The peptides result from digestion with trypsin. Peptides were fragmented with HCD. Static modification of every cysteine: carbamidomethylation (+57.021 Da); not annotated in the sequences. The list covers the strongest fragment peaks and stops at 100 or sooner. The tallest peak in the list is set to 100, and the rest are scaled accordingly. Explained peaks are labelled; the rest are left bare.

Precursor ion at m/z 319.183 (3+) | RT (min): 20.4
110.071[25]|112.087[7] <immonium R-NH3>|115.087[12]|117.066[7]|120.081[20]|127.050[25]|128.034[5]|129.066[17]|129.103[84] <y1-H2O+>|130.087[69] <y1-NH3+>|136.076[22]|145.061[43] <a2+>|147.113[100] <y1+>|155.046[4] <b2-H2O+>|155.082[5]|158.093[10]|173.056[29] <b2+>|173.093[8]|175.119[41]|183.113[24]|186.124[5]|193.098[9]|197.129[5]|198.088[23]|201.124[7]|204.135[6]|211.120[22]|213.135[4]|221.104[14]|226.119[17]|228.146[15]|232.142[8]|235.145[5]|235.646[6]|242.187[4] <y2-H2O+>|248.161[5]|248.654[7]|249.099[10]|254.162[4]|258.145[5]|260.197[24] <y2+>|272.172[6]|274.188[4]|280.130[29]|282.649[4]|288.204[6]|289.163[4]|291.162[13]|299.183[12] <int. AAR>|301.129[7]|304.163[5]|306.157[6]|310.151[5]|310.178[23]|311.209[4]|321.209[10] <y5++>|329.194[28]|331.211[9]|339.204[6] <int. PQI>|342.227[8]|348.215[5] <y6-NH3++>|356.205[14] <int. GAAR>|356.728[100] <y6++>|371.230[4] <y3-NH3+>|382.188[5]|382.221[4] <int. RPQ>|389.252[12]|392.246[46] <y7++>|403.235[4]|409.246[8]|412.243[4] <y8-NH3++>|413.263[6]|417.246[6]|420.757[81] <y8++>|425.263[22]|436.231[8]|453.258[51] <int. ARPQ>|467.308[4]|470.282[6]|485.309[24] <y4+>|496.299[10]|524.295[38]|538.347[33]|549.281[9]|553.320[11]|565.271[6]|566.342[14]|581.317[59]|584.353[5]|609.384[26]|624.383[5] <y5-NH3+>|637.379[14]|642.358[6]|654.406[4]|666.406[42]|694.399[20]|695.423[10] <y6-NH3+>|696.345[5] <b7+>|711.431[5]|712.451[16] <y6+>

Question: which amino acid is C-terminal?
Lysine (K)

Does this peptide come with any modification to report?
Reportable modification: yes; deamidation on N1.

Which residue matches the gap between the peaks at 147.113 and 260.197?
The observed gap, 113.084, agrees with the residue mass of leucine or isoleucine (L/I), 113.084.

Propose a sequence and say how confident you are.
N(deam)GAARPQIK
Estimated probability: 0.99

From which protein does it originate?
Sphingomyelin phosphodiesterase 3 (SMPD3, Q9NY59), residues 160 to 168.